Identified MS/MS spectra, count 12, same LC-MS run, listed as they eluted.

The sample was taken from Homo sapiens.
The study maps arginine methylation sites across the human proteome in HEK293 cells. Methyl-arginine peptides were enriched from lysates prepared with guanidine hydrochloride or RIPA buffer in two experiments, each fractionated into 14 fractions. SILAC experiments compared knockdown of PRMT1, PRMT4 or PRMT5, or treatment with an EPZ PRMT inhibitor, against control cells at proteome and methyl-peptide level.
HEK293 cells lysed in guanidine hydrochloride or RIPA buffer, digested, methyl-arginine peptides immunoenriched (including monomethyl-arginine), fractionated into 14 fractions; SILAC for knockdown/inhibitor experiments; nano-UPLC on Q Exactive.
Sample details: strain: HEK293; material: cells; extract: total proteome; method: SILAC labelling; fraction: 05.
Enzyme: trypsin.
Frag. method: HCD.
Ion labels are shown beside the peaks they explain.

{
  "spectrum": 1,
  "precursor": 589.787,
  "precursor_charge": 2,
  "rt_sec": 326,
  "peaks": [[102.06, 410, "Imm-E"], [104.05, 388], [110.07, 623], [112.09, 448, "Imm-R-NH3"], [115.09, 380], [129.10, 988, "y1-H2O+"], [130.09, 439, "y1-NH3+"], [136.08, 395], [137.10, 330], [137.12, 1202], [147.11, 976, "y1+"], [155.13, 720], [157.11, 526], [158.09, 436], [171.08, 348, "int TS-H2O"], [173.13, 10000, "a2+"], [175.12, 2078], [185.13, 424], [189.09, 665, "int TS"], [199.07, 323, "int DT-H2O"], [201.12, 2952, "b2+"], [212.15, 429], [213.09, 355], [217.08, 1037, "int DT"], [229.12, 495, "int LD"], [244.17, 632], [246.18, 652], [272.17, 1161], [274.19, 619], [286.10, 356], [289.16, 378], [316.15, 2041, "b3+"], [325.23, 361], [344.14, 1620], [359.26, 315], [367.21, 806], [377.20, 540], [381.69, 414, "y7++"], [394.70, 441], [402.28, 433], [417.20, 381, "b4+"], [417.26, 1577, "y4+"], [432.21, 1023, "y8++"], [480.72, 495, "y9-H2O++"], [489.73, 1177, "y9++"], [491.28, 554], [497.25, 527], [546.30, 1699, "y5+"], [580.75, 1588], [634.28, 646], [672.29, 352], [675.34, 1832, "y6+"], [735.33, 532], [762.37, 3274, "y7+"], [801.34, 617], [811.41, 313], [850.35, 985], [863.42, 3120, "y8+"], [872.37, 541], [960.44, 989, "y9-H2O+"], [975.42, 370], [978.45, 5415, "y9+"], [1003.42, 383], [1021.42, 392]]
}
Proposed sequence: SLDTSEEGGRK (prob. 99%)

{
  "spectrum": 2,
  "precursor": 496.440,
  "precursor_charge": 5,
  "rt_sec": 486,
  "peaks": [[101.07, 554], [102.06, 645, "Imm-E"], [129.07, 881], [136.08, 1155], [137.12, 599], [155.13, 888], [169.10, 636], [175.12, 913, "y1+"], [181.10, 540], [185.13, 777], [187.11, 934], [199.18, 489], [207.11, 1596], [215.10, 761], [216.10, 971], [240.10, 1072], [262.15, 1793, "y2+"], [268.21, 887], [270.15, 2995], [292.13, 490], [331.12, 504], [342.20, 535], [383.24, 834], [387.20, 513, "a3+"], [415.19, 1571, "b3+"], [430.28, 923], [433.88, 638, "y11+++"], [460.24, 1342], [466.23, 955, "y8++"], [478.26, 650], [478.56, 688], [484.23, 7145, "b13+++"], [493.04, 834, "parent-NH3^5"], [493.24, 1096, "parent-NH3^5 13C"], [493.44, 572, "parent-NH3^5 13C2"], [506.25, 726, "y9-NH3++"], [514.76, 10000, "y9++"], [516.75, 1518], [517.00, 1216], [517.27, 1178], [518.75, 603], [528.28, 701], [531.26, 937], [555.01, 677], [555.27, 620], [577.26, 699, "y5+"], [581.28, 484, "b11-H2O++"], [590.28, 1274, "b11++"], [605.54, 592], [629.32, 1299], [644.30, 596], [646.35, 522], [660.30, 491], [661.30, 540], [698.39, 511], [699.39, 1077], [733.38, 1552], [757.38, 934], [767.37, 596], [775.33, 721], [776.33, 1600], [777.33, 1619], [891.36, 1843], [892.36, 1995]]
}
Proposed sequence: REEPNRAGPGDRDPPTRGEESR (prob. 90%)

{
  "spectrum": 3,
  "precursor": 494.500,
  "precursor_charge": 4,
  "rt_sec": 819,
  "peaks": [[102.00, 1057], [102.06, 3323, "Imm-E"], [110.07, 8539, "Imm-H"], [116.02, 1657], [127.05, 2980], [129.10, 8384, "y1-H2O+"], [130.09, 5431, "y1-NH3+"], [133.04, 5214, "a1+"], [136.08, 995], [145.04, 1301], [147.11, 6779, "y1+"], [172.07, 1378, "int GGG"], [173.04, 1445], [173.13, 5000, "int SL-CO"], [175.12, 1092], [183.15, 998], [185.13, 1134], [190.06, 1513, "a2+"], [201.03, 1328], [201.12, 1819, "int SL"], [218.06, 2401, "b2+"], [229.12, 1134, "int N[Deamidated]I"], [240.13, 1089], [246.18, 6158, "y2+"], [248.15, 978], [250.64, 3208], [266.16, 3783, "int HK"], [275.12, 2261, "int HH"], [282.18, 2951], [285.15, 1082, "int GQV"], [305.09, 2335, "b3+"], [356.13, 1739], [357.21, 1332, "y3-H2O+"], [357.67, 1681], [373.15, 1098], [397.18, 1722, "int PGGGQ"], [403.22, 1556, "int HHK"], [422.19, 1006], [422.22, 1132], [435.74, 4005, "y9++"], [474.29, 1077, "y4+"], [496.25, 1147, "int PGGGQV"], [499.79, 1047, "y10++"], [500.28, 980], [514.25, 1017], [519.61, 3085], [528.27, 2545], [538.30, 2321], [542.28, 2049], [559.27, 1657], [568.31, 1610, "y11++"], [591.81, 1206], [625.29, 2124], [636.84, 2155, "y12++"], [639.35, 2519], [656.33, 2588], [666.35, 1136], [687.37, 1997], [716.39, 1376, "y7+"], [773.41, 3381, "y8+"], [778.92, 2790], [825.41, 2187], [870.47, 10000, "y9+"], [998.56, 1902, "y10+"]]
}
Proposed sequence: C[Carbamidomethyl]GSLGN[Deamidated]IHHKPGGGQVEVK (prob. 90%); else C[Carbamidomethyl]GSLGNIHHKPGGGQVEVK picked at isotope +1 (prob. 10%)
Deamidation and a 13C precursor both add about 1 Da.

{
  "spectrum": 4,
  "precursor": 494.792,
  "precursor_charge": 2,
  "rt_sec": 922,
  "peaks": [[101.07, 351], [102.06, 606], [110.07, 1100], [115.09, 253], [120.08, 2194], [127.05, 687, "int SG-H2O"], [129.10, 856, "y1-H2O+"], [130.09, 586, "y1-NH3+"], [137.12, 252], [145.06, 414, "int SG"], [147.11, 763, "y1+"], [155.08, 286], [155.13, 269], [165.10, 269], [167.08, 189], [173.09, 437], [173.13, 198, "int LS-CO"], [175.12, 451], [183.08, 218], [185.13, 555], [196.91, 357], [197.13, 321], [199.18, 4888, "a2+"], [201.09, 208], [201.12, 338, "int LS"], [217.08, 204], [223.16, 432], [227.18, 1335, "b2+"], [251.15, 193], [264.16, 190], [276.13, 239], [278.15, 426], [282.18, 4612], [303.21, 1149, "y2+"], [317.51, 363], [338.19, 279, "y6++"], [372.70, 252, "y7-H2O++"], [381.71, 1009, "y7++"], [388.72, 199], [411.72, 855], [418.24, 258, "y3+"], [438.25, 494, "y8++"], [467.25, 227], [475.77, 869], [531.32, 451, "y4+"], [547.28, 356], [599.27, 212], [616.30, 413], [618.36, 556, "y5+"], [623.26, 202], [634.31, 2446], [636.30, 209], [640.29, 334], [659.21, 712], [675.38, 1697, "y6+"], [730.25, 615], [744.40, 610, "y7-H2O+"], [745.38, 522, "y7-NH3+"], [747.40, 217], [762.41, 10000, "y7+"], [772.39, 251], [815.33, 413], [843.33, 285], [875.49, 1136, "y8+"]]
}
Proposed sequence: LLSGSLDRK (prob. 99%)

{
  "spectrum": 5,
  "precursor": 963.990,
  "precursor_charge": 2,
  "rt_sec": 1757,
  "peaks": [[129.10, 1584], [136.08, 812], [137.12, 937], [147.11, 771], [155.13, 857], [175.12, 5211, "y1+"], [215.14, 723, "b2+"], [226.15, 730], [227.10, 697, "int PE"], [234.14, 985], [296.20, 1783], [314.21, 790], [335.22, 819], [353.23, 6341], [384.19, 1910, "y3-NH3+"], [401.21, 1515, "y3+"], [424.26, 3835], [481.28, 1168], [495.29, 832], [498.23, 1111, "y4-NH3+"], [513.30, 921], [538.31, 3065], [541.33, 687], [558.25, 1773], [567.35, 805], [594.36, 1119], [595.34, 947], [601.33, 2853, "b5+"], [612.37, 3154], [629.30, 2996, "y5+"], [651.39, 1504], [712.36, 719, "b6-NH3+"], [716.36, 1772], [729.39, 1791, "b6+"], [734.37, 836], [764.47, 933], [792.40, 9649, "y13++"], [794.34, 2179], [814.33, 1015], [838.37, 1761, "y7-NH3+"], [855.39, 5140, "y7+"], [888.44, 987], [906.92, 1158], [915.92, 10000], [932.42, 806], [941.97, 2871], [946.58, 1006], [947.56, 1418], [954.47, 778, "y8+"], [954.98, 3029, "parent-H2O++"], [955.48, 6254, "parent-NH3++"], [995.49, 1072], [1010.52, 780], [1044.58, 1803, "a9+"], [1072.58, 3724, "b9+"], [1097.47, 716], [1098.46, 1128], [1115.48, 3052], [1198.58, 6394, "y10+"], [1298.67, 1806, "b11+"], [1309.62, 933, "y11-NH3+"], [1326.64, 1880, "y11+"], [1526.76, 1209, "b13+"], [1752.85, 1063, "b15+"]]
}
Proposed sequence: LTETRQPFVPENNPER (prob. 99%)

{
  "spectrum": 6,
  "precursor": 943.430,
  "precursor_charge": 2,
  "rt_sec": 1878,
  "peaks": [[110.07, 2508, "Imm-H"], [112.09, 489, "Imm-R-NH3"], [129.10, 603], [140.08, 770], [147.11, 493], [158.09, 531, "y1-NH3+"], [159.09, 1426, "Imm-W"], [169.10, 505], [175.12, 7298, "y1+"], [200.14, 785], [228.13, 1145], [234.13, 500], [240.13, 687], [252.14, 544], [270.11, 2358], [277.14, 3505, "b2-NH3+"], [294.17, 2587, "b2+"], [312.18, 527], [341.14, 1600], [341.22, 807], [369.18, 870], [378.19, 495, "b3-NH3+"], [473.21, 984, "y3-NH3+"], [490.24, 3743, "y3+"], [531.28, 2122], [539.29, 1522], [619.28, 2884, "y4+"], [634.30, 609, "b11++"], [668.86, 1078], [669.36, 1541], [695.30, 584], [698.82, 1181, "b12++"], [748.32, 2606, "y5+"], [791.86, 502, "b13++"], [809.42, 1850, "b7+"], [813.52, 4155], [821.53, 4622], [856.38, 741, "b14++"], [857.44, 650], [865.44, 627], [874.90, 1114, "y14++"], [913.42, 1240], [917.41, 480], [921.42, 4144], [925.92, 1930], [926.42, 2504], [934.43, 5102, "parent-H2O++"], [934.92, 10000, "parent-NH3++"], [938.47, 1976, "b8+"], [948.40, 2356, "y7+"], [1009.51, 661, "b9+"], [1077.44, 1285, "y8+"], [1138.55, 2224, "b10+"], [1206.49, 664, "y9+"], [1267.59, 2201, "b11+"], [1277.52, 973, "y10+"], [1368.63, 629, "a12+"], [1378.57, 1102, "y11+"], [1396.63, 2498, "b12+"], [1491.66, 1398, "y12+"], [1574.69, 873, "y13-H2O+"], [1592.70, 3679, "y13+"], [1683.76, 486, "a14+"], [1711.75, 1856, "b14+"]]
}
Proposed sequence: HRTLTAEEAEEEWER (prob. 90%)

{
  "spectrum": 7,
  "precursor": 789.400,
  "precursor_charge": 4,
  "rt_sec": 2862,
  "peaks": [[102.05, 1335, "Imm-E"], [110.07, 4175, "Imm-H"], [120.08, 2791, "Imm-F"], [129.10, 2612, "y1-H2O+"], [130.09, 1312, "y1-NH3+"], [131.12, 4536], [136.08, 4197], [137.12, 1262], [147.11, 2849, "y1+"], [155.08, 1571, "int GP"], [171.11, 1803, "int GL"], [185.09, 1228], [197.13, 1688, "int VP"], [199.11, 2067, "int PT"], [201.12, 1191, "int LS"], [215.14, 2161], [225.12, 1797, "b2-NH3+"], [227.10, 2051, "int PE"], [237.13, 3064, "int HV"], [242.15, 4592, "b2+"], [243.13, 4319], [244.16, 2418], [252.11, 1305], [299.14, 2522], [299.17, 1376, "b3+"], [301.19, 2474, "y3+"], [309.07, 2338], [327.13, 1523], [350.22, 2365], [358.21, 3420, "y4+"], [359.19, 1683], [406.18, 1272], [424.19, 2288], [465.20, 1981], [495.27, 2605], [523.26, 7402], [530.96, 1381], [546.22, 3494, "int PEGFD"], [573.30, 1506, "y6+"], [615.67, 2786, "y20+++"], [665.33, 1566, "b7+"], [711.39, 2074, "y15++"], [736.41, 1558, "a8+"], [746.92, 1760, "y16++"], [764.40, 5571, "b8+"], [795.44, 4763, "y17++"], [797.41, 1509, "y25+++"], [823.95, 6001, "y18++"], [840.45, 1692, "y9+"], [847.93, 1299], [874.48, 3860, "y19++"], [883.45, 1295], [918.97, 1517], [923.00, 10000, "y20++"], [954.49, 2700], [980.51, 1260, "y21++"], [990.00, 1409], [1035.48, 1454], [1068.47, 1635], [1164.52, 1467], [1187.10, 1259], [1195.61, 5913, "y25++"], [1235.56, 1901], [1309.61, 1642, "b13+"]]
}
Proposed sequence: LQGAASHVPEGFDPTGPAGLGRPTPGLSQGPGK picked at isotope +1 (prob. 90%)

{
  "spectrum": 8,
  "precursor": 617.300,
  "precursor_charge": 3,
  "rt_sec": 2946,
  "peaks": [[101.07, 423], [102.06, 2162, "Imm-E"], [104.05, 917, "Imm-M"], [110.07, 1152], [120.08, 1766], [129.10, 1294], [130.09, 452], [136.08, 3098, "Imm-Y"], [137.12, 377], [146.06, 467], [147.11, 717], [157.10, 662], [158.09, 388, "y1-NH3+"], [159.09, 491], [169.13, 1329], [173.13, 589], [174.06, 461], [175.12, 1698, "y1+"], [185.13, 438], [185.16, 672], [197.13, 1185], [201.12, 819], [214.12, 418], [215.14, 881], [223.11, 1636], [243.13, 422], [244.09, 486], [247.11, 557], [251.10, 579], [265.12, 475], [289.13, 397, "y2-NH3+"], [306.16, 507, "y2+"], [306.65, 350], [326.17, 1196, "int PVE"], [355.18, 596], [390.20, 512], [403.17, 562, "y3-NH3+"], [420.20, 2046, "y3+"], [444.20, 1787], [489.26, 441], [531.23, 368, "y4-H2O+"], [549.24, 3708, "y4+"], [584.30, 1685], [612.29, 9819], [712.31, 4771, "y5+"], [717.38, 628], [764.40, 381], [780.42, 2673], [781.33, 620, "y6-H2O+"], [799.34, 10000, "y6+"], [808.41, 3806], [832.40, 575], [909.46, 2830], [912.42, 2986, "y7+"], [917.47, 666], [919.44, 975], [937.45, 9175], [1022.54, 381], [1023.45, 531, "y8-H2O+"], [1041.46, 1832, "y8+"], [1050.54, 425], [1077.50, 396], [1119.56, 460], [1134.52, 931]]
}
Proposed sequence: [Carbamyl]-MNRPAPVEISYENMR (prob. 90%)

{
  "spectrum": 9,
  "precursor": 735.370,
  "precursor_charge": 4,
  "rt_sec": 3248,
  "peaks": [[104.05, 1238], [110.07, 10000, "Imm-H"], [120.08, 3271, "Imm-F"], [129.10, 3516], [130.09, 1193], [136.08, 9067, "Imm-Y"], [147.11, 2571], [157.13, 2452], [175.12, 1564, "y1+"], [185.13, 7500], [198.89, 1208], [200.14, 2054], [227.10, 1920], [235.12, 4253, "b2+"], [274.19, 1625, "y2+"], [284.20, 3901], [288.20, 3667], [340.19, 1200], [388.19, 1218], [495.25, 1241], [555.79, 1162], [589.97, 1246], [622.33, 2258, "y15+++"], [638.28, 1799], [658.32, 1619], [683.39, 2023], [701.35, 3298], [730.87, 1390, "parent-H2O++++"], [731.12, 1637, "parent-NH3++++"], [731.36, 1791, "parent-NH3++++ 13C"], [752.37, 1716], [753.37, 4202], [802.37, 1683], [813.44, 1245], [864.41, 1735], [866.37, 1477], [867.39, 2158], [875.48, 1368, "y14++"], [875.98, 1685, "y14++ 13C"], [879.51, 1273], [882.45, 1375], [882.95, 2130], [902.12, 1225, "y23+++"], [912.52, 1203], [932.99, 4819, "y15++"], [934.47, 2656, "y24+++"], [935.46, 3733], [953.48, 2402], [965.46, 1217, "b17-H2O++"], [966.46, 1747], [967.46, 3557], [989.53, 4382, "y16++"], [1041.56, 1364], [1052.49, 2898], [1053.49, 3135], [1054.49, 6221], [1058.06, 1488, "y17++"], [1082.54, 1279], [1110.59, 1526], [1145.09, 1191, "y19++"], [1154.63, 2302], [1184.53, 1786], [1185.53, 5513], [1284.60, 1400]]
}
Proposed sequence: HPSAEQSSHIDVVRFPC[Carbamidomethyl]VVYINEVR (prob. 90%)

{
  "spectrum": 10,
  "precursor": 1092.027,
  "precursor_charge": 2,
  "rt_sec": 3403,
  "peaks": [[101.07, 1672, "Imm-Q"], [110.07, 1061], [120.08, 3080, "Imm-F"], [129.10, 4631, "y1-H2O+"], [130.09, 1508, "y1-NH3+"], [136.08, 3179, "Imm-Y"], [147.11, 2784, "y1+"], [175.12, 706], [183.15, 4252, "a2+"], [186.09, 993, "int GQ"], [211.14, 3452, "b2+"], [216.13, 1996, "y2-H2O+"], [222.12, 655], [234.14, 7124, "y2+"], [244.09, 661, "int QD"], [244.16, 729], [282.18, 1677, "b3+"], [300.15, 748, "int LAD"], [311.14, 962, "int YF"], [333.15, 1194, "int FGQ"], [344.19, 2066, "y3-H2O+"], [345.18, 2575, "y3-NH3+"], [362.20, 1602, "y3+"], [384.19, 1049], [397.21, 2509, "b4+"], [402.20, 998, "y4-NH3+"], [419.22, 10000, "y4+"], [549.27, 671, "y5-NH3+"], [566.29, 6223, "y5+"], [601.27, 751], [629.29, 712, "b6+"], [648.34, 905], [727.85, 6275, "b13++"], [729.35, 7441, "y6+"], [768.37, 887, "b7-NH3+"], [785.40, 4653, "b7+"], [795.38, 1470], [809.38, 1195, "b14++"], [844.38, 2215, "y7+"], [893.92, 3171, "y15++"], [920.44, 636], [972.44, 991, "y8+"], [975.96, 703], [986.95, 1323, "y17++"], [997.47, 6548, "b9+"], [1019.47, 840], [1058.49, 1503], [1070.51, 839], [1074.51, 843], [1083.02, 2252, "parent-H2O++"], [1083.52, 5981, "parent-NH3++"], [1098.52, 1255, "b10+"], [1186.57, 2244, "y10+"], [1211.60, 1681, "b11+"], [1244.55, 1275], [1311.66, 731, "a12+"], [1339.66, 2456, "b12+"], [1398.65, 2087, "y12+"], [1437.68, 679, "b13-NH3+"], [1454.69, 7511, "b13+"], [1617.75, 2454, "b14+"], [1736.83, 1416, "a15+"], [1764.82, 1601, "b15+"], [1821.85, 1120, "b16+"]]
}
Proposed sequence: PLADTMRPDTLQDYFGQSK (prob. 99%)

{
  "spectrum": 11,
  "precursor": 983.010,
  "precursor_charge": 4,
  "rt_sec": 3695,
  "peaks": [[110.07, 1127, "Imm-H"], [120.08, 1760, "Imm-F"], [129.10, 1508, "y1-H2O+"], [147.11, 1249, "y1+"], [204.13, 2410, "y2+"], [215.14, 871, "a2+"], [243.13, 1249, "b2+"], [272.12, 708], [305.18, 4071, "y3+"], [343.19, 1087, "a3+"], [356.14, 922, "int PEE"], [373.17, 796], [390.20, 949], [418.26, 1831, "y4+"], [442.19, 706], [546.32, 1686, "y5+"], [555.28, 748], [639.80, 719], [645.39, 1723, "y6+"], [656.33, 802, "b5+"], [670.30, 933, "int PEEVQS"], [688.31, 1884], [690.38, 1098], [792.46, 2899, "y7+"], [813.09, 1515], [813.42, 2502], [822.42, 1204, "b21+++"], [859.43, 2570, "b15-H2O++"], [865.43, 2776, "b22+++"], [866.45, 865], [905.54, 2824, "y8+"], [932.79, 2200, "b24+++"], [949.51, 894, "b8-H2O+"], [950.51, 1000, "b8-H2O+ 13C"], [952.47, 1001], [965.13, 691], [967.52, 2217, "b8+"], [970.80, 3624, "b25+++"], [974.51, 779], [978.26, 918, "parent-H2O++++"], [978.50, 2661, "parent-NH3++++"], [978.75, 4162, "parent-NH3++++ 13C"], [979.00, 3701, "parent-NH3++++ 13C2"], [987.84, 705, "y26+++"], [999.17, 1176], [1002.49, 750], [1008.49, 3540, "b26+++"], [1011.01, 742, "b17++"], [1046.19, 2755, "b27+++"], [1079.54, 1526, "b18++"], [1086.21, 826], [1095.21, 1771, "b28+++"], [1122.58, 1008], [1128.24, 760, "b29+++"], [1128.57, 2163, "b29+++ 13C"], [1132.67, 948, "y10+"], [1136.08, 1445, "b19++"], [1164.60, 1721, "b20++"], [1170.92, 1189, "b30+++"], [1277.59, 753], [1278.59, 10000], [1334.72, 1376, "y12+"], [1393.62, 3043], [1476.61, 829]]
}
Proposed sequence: ELQREPLTPEEVQSVREHLGHESDNLLFVQITGK picked at isotope +1 (prob. 90%)

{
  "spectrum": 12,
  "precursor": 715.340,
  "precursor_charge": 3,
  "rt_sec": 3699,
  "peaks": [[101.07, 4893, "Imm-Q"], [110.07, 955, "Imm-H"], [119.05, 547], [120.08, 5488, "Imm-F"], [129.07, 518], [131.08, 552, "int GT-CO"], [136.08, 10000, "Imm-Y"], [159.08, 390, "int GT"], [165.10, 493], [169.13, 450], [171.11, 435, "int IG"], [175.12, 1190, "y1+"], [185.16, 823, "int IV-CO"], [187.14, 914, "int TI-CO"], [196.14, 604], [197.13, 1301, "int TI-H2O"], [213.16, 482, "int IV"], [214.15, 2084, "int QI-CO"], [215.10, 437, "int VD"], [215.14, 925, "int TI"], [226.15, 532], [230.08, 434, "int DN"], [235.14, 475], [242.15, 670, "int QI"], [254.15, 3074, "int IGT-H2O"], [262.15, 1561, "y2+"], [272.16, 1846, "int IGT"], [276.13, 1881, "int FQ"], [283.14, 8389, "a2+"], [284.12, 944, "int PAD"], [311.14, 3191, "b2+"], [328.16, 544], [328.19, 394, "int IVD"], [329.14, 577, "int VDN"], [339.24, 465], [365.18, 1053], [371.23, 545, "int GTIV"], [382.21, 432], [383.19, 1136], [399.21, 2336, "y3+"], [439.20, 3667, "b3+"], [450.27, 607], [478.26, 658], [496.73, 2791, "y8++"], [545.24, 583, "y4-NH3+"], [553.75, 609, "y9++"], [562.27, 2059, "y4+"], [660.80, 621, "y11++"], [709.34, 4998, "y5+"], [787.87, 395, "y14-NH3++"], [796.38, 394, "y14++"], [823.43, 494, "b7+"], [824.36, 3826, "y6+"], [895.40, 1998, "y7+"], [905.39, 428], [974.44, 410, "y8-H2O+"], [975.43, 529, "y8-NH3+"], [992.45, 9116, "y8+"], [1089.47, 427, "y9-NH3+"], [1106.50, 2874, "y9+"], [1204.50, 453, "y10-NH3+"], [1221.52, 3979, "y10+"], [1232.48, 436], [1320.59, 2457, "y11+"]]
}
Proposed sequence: YFQIGTIVDNPADFYHSR picked at isotope +1 (prob. 85%)